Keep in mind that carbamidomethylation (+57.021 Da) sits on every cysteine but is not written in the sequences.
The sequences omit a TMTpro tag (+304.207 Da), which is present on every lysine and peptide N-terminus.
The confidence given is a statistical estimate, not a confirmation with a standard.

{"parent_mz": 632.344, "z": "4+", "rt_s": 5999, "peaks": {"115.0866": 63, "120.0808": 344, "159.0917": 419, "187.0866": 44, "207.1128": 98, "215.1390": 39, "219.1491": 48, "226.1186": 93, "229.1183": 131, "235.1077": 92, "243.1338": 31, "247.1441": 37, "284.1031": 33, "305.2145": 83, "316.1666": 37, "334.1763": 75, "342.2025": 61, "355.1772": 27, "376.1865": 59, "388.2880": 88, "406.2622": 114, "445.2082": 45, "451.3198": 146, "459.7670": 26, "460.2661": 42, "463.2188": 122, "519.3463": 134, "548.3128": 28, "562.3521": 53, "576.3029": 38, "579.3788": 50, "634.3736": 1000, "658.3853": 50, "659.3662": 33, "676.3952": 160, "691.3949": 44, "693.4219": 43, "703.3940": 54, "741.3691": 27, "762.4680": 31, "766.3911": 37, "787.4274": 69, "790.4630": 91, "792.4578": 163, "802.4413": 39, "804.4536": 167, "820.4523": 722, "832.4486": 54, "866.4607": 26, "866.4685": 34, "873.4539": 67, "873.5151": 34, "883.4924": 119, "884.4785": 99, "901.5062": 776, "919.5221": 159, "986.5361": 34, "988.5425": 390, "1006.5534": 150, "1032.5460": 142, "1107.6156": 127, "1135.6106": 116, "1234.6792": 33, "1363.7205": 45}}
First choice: no confident match
Precursor neutral mass: 2525.347 Da

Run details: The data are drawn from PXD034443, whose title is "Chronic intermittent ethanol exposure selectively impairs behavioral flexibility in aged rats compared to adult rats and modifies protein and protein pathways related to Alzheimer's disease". Taxon: Rattus norvegicus. Proteolytic enzyme: trypsin. Source instrument: Q Exactive HF.